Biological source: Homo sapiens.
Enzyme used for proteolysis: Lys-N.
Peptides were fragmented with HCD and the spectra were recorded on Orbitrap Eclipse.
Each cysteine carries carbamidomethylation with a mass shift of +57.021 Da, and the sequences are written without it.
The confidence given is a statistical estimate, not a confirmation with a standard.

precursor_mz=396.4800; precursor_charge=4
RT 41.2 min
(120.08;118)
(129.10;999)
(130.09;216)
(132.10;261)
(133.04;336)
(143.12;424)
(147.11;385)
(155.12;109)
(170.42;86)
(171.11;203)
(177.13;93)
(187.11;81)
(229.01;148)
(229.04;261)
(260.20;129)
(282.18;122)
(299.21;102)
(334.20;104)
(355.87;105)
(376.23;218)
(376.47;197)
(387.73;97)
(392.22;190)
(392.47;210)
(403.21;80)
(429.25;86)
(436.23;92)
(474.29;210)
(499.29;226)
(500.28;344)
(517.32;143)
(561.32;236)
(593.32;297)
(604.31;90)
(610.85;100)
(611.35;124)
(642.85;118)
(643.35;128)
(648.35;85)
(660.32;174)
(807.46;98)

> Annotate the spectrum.
147.11 → y1 +K
260.20 → y2 +I
474.29 → y4 +DV
611.35 → y5 +H
436.23 → y7++ +IM(ox)
500.28 → y8++ +K
593.32 → y10++ +GE
642.85 → y11++ +V
299.21 → b3 +KAV
129.10 → y1-H2O
130.09 → y1-NH3
561.32 → y10-CH4SO++
610.85 → y11-CH4SO++
282.18 → b3-NH3
604.31 → b11-NH3++
392.22 → p-NH3++++
392.47 → p-NH3++++ 13C
643.35 → y11++ 13C

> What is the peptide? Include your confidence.
KAVVGEKIM(ox)HDVIK
Reliability: secure

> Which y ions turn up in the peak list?
y1, y2, y4, y5, y7, y8, y10 and y11.

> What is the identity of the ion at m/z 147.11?
m/z 147.11 is identified as y1, representing the last residue (K), charge 1+.

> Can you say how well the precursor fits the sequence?
Computed m/z 396.4801, giving -0.2 ppm error.